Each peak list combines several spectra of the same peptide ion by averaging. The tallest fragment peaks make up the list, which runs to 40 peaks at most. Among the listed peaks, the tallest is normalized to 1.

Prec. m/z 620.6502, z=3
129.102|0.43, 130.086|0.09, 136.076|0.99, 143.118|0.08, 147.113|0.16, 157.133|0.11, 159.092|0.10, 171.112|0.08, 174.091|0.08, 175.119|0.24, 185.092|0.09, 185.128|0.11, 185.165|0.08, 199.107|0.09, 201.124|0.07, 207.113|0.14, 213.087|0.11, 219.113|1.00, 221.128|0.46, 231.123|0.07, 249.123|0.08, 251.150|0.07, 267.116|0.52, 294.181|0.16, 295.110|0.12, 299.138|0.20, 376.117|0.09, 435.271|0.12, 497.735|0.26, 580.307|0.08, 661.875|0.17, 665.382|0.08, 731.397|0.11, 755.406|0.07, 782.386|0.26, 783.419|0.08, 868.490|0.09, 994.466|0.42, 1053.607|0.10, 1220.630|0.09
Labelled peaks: 129.102: y1-H2O; 130.086: y1-NH3; 136.076: immonium Y; 147.113: y1; 267.116: a2; 294.181: y2; 295.110: b2; 661.875: y13^2; 755.406: y7; 783.419: y16^2; 868.490: y8; 1053.607: y10
Best hit: YMAGDPTAGKLSGGFLFK, probable
PTMs: none | Theoretical neutral mass: 1858.9288 Da | Explained intensity: 39% | From protein: PTS system glucose-specific EIICB component (ptsG, P69786) | Residues: 240-257 | Taxon: Escherichia coli

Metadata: organism=Escherichia coli. Fragmentation = HCD.